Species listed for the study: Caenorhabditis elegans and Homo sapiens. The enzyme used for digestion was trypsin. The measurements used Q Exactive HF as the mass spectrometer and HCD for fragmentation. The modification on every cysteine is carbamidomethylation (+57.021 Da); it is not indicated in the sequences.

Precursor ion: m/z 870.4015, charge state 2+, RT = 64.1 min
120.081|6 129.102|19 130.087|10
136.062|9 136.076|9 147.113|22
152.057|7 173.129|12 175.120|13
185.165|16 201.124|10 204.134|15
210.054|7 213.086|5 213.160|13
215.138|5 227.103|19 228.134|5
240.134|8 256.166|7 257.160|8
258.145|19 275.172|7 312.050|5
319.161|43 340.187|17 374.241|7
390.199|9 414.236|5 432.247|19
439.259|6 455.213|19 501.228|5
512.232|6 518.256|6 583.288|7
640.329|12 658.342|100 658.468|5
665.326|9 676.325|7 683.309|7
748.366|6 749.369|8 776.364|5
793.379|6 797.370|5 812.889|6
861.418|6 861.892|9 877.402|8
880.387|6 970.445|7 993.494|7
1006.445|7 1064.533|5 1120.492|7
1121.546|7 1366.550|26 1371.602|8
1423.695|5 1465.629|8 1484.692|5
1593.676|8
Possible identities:
1. DRAELYEENMDVQK | 99%
Chemical formula: C72H114N20O28S
Monoisotopic mass: 1738.7832 Da
Bond coverage: 8 of 13
From protein: Spectrin beta chain (sma-1, G5EFW3)
Position in protein: 3567-3580
Neutral mass: 1738.788 Da
Order not fixed by the main ion series: R2-Y6, M10-D11
Peak annotations:
- y1, 147.11
- y2, 275.17
- y3, 374.24
- y13++, 812.89
- b6, 748.37
- b7, 877.40
- b8, 1006.45
- b9, 1120.49
- b11, 1366.55
- b12, 1465.63
- b13, 1593.68
- y1-H2O, 129.10
- y1-NH3, 130.09
- y2-H2O, 257.16
- y2-NH3, 258.15
- prec-NH3++, 861.89
- Y immonium, 136.08